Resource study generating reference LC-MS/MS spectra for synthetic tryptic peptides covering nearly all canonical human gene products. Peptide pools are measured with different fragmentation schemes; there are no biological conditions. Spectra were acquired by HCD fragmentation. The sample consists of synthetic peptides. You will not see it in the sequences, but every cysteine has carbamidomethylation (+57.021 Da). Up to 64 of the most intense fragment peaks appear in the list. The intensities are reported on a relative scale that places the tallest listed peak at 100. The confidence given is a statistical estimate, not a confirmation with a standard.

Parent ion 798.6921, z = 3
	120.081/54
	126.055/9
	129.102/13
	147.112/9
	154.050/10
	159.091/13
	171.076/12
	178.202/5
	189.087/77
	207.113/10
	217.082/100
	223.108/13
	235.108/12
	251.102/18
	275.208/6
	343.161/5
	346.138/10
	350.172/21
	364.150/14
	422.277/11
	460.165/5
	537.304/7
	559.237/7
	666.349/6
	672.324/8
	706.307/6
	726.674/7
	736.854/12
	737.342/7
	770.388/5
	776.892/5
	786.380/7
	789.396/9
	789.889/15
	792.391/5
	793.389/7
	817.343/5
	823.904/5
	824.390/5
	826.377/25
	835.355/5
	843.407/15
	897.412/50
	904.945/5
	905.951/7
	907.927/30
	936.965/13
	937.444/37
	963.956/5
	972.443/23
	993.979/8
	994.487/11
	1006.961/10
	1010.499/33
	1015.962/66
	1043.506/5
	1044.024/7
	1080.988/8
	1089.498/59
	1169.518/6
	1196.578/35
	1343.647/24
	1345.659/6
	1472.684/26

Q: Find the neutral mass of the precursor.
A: The m/z less the proton mass (1.00728), all multiplied by 3, is 2393.054 Da.

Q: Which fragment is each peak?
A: 147.112 -> y1 +K; 275.208 -> y2 +K; 422.277 -> y3 +F; 537.304 -> y4 +D; 666.349 -> y5 +E; 826.377 -> y6 +C; 897.412 -> y7 +A; 1010.499 -> y8 +L; 1196.578 -> y9 +W; 1343.647 -> y10 +F; 672.324 -> y10++; 1472.684 -> y11 +E; 736.854 -> y11++; 786.380 -> y12++ +V; 843.407 -> y13++ +N; 907.927 -> y14++ +E; 972.443 -> y15++ +E; 1015.962 -> y16++ +S; 1089.498 -> y17++ +F; 217.082 -> b2 +SE; 364.150 -> b3 +F; 129.102 -> y1-H2O; 1006.961 -> y16-H2O++; 1080.988 -> y17-NH3++; 346.138 -> b3-H2O; 189.087 -> a2; 207.113 -> internal-FS-CO; 235.108 -> internal-FS; 343.161 -> internal-ENV; 460.165 -> internal-SEEN; 120.081 -> immonium F; 159.091 -> immonium W

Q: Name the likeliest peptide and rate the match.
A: SEFSEENVEFWLACEDFKK (confidence 99%)

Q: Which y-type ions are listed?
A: y1, y2, y3, y4, y5, y6, y7, y8, y9, y10, y11, y12, y13, y14, y15, y16 and y17.

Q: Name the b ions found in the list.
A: b2 and b3.